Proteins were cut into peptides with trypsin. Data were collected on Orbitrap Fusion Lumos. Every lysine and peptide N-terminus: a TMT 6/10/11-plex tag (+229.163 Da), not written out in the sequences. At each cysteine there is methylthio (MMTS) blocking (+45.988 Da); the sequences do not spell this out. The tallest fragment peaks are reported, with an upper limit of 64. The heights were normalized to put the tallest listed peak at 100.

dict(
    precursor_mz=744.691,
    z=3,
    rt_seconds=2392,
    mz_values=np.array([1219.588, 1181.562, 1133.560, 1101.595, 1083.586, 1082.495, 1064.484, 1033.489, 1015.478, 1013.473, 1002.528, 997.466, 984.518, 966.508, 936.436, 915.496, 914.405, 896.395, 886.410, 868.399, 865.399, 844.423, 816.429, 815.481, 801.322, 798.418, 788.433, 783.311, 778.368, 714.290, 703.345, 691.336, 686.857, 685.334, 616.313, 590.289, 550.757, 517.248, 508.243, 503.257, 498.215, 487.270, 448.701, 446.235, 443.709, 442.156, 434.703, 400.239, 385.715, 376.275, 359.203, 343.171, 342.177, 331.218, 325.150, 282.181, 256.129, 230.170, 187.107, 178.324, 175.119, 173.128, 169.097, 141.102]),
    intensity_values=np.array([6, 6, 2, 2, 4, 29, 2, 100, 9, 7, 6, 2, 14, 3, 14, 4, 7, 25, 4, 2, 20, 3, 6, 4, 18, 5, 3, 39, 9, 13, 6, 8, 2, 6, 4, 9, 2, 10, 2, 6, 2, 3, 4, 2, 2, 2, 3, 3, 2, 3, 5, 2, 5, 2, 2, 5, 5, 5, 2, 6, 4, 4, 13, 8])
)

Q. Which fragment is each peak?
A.
ion	m/z
int(PA-CO)	141.102
int(PA)	169.097
y1	175.119
int(VS)	187.107
tag ion	230.170
int(PAS)	256.129
b1	331.218
y3-NH3	342.177
y3	359.203
b2-H3PO4	400.239
y4	446.235
b3-H3PO4	487.270
b2	498.215
y5	503.257
y11-H2O++	508.243
y11++	517.248
y6	590.289
b4-H3PO4	616.313
y7	691.336
b5-H3PO4	703.345
b4	714.290
y8	778.368
b5-H2O	783.311
b5	801.322
b6-H3PO4	816.429
y9	865.399
a6	886.410
b6-H2O	896.395
b6	914.405
b7-H3PO4	915.496
y10	936.436
b8-H3PO4	1002.528
b7	1013.473
y11-H2O	1015.478
y11	1033.489
b8-H2O	1082.495
b9-H3PO4	1101.595
b9-H2O	1181.562
y13	1219.588

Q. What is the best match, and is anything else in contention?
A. TS(+79.97)SESIVSVPASSTSGSPSR
Assignment confidence: 90%
Close rivals: TSS(+79.97)ESIVSVPASSTSGSPSR 5%

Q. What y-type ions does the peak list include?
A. y1, y3, y4, y5, y6, y7, y8, y9, y10, y11 and y13.

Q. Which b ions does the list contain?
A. b1, b2, b4, b5, b6 and b7.

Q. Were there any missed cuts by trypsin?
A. Zero missed sites.